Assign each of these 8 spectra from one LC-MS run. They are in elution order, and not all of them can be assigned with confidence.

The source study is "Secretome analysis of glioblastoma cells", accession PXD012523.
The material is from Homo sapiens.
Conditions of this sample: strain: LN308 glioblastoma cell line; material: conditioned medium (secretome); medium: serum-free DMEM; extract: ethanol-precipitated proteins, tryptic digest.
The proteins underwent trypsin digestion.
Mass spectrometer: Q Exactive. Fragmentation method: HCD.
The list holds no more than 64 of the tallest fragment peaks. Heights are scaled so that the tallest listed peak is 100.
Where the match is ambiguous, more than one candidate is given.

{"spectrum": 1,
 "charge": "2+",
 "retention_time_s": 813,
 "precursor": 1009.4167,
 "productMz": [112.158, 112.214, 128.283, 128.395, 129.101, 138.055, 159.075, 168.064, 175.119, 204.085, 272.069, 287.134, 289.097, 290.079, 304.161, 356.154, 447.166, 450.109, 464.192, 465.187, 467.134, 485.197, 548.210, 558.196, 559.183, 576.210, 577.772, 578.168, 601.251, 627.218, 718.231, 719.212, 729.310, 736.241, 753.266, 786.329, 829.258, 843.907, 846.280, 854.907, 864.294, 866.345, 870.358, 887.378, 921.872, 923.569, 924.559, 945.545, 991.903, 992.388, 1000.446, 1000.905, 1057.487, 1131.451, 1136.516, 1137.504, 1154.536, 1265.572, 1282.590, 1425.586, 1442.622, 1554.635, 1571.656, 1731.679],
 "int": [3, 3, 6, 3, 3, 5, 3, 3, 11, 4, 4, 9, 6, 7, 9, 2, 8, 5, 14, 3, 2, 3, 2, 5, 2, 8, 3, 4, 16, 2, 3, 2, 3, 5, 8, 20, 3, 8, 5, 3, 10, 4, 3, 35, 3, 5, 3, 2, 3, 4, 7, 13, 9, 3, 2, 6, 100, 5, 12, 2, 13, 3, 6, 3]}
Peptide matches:
  TGQC(+57.02)EC(+57.02)QPGITGQHC(+57.02)ER: near certain
PTMs: carbamidomethylation on C4, carbamidomethylation on C6 and carbamidomethylation on C15
Molecular formula: C77H124N28O30S3
Mass error: -0.6 ppm
Cleavages seen: 14 of 16
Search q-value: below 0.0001
From protein: Laminin subunit gamma-1 (LAMC1, P11047)
Precursor neutral mass: 2016.819 Da
Stretches of unproven order: T1-G2, G9-I10
Identified fragments: 1154.536 y10, 887.378 y7, 786.329 y6, 601.251 y4, 464.192 y3, 1000.905 p-NH3 2+, 1442.622 y12, 1282.590 y11, 175.119 y1, 864.294 b7, 287.134 b3, 1057.487 y9, 304.161 y2, 576.210 b5, 447.166 b4, 290.079 internal-C(+57.02)E, 289.097 internal-QC(+57.02), 1137.504 y10-NH3, 1571.656 y13, 846.280 b7-H2O, 736.241 b6, 450.109 internal-C(+57.02)EC(+57.02), 558.196 b5-H2O, 1265.572 y11-NH3, 578.168 internal-QC(+57.02)EC(+57.02), 272.069 internal-C(+57.02)E-H2O, 866.345 y14 2+, 577.772 y10 2+, 1554.635 b14, 1731.679 y14, 1131.451 b10, 729.310 y5, 870.358 y7-NH3, 718.231 b6-H2O, 159.075 b2, 921.872 y15-NH3 2+, 1136.516 y10-H2O, 1425.586 y12-NH3, 559.183 b5-NH3, 548.210 a5, 719.212 b6-NH3

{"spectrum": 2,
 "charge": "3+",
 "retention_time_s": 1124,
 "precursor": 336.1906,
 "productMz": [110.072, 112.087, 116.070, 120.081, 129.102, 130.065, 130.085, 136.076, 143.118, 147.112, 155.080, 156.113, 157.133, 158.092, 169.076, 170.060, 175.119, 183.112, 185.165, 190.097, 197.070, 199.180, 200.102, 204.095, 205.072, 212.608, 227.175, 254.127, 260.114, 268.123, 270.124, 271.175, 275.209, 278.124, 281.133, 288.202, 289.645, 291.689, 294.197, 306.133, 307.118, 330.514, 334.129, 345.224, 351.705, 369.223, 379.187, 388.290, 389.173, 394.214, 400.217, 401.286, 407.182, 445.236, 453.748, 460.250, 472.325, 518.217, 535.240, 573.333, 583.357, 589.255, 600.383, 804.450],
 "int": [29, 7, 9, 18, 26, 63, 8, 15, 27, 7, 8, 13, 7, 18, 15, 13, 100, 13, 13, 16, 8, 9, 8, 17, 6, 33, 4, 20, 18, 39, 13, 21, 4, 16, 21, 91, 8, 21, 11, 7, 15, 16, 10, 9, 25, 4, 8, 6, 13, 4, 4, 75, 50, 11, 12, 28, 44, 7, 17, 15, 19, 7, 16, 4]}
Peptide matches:
  ALYEELLR: very likely
PTMs: none
Molecular formula: C46H75N11O14
Mass error: +0.5 ppm
Cleavages seen: 3 of 7
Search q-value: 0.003
From protein: BEN domain-containing protein 5 (BEND5, Q7L4P6)
Precursor neutral mass: 1005.550 Da
Stretches of unproven order: A1-E5
Identified fragments: 175.119 y1, 288.202 y2, 401.286 y3, 271.175 y2-NH3, 158.092 y1-NH3, 535.240 internal-LYEE, 330.514 p-NH3 3+, 136.076 imm. Y, 157.133 a2, 112.087 imm. R-NH3

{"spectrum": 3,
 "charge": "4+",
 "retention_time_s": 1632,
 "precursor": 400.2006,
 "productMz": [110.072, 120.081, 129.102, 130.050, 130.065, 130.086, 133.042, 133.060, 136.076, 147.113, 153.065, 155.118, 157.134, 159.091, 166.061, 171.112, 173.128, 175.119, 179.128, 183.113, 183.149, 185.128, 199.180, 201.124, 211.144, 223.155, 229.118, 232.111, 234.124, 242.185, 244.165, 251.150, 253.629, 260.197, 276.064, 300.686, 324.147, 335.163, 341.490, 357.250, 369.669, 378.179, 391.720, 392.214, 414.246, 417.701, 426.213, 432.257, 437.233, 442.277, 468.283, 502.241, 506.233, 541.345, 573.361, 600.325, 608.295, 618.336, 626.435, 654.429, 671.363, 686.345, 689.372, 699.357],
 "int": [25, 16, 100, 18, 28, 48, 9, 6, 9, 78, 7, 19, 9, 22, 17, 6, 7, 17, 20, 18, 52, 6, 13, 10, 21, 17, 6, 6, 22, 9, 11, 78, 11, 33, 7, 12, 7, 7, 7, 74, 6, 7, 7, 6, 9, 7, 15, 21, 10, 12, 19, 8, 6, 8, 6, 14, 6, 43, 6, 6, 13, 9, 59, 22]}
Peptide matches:
  LHWNGKDC(+57.02)TEPLK: near certain
PTMs: carbamidomethylation on C8
Molecular formula: C70H108N20O21S
Mass error: +0.9 ppm
Cleavages seen: 7 of 12
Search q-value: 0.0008
From protein: Signal peptide, CUB and EGF-like domain-containing protein 3 (SCUBE3, Q8IX30)
Precursor neutral mass: 1596.773 Da
Stretches of unproven order: L1-H2, N4-G5, K6-D7, C8-E10
Identified fragments: 129.102 y1-H2O, 251.150 b2, 147.113 y1, 357.250 y3, 130.086 y1-NH3, 260.197 y2, 110.072 imm. H, 159.091 imm. W, 179.128 y3 2+, 468.283 y4-H2O, 223.155 a2, 426.213 b7 2+, 437.233 b3, 242.185 y2-H2O, 133.042 imm. C(cam), 417.701 b7-NH3 2+, 608.295 b5

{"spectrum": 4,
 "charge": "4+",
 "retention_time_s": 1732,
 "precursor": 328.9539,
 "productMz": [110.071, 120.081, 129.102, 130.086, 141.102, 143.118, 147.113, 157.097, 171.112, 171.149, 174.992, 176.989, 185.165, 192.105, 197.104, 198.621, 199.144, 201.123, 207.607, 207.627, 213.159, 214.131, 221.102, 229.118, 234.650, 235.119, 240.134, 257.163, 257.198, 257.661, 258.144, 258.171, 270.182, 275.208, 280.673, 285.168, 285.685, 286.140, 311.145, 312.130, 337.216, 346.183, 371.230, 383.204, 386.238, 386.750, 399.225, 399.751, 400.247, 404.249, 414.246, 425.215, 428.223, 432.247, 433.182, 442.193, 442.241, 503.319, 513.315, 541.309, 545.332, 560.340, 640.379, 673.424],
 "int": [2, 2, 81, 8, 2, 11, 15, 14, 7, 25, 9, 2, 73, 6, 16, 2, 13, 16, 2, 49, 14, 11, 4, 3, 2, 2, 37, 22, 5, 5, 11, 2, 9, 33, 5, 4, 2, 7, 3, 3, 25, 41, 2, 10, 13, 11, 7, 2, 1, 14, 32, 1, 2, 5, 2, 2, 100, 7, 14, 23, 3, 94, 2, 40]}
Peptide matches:
  GRDIVVLGVEKK: near certain
PTMs: none
Molecular formula: C58H105N17O17
Mass error: -0.7 ppm
Cleavages seen: 9 of 11
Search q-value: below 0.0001
From protein: Proteasome subunit alpha type-7 (PSMA7, O14818)
Precursor neutral mass: 1311.786 Da
Stretches of unproven order: G1-R2, D3-I4
Identified fragments: 442.241 b4, 560.340 y5, 129.102 y1-H2O, 185.165 internal-IV-CO, 673.424 y6, 240.134 internal-EK-H2O, 275.208 y2, 414.246 a4, 171.149 internal-VV-CO, 337.216 y6 2+, 541.309 b5, 201.123 internal-DI-CO, 197.104 b2-NH3, 147.113 y1, 213.159 internal-IV, 157.097 internal-GV, 404.249 y3, 513.315 a5, 199.144 internal-VV, 386.238 y3-H2O, 258.144 internal-EK, 143.118 internal-LG-CO, 386.750 y7 2+, 214.131 b2, 270.182 internal-VLG, 130.086 y1-NH3, 503.319 y4, 171.112 internal-LG, 399.225 internal-LGVE, 286.140 internal-GVE, 280.673 y5 2+, 257.198 y2-H2O, 229.118 internal-DI, 312.130 b3-NH3, 311.145 b3-H2O, 258.171 y7 3+, 640.379 b6, 425.215 b4-NH3

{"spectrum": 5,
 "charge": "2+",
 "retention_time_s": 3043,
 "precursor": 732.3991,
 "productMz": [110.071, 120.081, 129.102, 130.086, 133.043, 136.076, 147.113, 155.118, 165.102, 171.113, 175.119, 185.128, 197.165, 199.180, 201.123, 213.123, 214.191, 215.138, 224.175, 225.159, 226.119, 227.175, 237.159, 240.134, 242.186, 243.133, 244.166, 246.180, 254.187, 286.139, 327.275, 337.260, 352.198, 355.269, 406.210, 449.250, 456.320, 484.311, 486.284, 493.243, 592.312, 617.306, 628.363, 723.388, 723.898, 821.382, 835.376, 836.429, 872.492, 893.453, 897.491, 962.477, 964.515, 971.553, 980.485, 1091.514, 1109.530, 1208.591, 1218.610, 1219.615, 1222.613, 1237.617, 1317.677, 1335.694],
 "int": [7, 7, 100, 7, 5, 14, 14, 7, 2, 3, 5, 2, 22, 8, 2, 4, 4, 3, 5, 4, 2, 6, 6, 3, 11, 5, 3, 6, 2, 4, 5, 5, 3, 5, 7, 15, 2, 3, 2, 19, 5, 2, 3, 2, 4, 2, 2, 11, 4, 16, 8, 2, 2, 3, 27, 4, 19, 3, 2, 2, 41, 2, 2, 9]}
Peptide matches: unidentified
Precursor neutral mass: 1462.784 Da

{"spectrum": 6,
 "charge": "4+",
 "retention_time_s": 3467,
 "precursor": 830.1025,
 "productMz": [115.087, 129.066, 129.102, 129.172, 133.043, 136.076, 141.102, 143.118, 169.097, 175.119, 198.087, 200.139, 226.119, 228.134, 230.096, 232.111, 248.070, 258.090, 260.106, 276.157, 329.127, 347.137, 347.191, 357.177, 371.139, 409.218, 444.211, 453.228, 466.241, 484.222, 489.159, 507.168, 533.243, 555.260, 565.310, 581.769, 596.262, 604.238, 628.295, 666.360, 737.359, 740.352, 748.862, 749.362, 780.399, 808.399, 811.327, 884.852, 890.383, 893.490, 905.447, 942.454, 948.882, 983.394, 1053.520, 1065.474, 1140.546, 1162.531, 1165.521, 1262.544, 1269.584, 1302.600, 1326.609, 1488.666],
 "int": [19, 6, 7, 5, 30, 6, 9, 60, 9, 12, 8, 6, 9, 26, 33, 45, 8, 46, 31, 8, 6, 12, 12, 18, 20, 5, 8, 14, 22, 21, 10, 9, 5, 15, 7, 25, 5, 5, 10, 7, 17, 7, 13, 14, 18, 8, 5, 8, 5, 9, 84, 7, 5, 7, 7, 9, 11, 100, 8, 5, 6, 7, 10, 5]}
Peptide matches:
  C(+57.02)VSC(+57.02)PQGTYYHGQTEQC(+57.02)VPC(+57.02)PAGTFQER: very likely
PTMs: carbamidomethylation on C1, carbamidomethylation on C4, carbamidomethylation on C17 and carbamidomethylation on C20
Molecular formula: C138H205N41O47S4
Mass error: +0.4 ppm
Cleavages seen: 12 of 27
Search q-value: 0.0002
From protein: Signal peptide, CUB and EGF-like domain-containing protein 3 (SCUBE3, Q8IX30)
Precursor neutral mass: 3316.381 Da
Stretches of unproven order: C1-V2, P5-Q13, T14-E15, C17-V18, G23-E27
Identified fragments: 1162.531 y10, 905.447 y8, 258.090 internal-C(+57.02)P, 232.111 a2, 230.096 internal-C(+57.02)P-CO, 260.106 b2, 133.043 a1, 581.769 y10 2+, 737.359 y6, 453.228 y8 2+, 175.119 y1, 347.137 b3, 489.159 b4-H2O, 507.168 b4, 226.119 internal-PQ, 141.102 internal-PA-CO, 169.097 internal-PA, 1065.474 y9, 808.399 y7, 884.852 b15 2+, 248.070 internal-SC(+57.02), 136.076 imm. Y, 329.127 b3-H2O, 129.066 internal-AG, 533.243 y9 2+, 811.327 b14-H2O 2+, 948.882 b16 2+, 890.383 y15 2+

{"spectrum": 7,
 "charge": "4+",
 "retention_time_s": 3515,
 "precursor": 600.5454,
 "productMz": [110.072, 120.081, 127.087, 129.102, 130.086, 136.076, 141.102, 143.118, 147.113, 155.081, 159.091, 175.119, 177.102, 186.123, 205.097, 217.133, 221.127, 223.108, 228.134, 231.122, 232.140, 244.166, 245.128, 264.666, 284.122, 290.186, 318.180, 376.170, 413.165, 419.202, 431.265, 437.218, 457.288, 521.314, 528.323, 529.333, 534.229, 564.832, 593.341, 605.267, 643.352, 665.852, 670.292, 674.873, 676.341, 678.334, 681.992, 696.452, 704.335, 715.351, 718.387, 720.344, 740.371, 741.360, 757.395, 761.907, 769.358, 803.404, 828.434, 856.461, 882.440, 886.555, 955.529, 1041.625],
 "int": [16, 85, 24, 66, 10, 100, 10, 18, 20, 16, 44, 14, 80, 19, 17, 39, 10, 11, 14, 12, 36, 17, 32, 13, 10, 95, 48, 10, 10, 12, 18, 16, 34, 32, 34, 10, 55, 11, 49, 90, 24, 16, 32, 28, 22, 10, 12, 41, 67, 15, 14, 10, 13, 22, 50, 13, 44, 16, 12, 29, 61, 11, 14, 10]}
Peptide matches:
  YGPFGPEESSYGSPFTPAKRPK: very likely
PTMs: none
Molecular formula: C111H159N27O33
Mass error: -2.9 ppm
Cleavages seen: 9 of 21
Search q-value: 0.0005
From protein: Isoform 2 of Autotaxin (ENPP2, Q13822-2)
Precursor neutral mass: 2398.152 Da
Stretches of unproven order: Y1-E8, P14-T16, P17-R20
Identified fragments: 136.076 imm. Y, 120.081 imm. F, 129.102 y1-H2O, 882.440 y16-NH3 2+, 593.341 y11 2+, 696.452 y6, 521.314 y9 2+, 674.873 y12 2+, 147.113 y1, 244.166 y2, 718.387 y13 2+, 761.907 y14 2+, 564.832 y10 2+, 413.165 internal-GPEE, 1041.625 y9, 284.122 internal-GPE, 130.086 y1-NH3

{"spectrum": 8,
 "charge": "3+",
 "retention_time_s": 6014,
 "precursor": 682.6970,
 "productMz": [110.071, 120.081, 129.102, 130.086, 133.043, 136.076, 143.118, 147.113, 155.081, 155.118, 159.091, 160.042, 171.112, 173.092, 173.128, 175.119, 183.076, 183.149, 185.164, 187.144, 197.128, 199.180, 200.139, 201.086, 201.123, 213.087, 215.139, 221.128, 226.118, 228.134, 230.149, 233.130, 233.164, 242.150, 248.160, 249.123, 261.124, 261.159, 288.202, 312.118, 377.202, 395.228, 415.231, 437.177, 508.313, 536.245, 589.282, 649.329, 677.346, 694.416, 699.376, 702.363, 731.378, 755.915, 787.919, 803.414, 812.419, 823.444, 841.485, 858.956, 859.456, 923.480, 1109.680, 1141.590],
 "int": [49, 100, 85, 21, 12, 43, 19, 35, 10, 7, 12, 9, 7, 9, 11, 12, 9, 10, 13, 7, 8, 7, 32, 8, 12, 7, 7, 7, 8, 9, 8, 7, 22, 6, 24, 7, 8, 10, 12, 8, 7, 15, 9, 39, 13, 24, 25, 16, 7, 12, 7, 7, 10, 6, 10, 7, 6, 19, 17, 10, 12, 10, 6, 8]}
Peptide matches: no peptide assigned
Precursor neutral mass: 2045.069 Da